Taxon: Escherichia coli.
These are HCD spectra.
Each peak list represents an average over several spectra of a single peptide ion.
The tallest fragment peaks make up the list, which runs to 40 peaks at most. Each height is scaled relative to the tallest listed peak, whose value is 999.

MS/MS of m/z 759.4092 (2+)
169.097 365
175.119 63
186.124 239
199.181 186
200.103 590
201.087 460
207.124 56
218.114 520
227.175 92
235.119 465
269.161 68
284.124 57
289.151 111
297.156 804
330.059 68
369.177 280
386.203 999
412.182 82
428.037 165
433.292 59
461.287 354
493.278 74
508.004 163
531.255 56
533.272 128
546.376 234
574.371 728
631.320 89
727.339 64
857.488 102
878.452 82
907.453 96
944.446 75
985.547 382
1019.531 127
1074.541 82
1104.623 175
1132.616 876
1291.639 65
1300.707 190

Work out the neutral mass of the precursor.
1516.804 Da. Working: subtract the proton mass 1.00728 from the m/z, then multiply by 2.

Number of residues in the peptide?
Number of residues: 14.

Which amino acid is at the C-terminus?
Residue: alanine (A).

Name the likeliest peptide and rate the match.
#1 LLPHIPADQFPAQA [99%]

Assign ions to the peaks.
386.203 → y4
1132.616 → b10
297.156 → int(PAQ)
574.371 → b5
200.103 → y2-18
218.114 → y2
235.119 → int(PH)
201.087 → y2-17
985.547 → b9
169.097 → int(PA)
461.287 → b4
369.177 → y4-17
546.376 → a5
1300.707 → b12
199.181 → a2
1104.623 → a10
533.272 → y5
289.151 → y3
857.488 → b8
227.175 → b2
631.320 → int(PHIPAD)
412.182 → int(PADQ)
944.446 → y9
493.278 → b9(2+)
1291.639 → y12
433.292 → a4
284.124 → int(PAD)
207.124 → int(PH-28)

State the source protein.
Tryptophanase (tnaA, P0A853), residues 367 to 380.

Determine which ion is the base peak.
The peak at m/z 386.203 is assigned to y4, which represents the last 4 residues (PAQA), charge 1+.

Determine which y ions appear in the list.
y2, y3, y4, y5, y9 and y12.